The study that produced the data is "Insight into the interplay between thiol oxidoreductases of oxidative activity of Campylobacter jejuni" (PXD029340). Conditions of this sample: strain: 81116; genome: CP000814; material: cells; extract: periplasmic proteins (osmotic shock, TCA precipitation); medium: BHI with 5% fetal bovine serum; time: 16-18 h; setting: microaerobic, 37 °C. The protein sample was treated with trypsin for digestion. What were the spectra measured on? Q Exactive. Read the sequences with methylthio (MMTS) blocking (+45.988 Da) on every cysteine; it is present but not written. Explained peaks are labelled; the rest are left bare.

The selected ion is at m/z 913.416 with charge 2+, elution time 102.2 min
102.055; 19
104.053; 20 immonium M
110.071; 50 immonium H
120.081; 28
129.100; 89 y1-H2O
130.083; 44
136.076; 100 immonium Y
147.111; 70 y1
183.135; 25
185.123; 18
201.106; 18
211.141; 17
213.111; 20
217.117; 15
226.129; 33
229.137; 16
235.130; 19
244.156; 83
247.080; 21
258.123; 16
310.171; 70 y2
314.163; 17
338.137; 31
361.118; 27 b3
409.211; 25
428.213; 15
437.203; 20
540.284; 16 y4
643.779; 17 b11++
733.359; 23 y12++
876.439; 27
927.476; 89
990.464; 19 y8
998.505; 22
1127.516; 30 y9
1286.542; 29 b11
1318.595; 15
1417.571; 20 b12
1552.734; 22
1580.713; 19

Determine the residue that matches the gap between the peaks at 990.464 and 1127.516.
A residue mass of 137.059, that of histidine (H), matches the observed gap of 137.052.

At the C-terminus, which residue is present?
K, lysine.

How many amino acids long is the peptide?
The peptide has 15 residues.

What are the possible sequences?
MDNPLQHYTADMVYK
How sure: almost certain, 99%

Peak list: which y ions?
y1, y2, y4, y8, y9 and y12.

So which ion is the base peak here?
The ion observed at m/z 136.076 is immonium Y. It represents the immonium ion of tyrosine.